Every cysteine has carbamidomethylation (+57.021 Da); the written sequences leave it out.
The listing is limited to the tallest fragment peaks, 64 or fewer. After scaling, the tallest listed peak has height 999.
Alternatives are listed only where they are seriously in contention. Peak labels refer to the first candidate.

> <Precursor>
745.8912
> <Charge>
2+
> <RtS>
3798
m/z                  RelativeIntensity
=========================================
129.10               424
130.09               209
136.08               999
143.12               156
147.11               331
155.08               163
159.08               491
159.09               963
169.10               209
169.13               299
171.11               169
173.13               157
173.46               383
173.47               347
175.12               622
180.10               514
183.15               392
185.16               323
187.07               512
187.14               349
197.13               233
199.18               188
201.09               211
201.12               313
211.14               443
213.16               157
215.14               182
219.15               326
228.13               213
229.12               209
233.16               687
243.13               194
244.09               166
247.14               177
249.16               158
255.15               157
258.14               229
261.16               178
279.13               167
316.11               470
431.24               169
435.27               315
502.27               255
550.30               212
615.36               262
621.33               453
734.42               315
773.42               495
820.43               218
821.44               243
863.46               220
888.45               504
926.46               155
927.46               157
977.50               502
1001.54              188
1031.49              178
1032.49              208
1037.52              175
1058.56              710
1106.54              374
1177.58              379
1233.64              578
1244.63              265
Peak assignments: 175.12 y1+ +R, 431.24 y3+ +QQ, 502.27 y4+ +A, 615.36 y5+ +L, 773.42 y7+ +SA, 888.45 y8+ +D, 1001.54 y9+ +L, 1058.56 y10+ +G, 1244.63 y11+ +W, 247.14 b2+ +VF, 219.15 a2+, 159.09 W immonium
Putative peptide: VFWGLDSALAQQR
Match confidence: near certain
Not ruled out: none close
PTMs: none
Chemical formula: C68H103N19O19
Calculated monoisotopic mass: 1489.7678 Da
Precursor error: +0.1 ppm
Share of listed intensity explained: 24%
Bond coverage: 9 of 12
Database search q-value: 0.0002
Order not shown by the fragments: V1-F2, S7-A8

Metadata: Mouse cecal microbial communities were incubated anaerobically in diluted medium with inulin, either unlabeled or uniformly 13C-labeled, to trace substrate assimilation into proteins by proteomic stable isotope probing. Samples were taken over a 24-hour time course (0–24 h) with biological replicates and analysed by label-free metaproteomics. Digestion: trypsin. For these measurements the instrument was Orbitrap Fusion and fragmentation was done by HCD.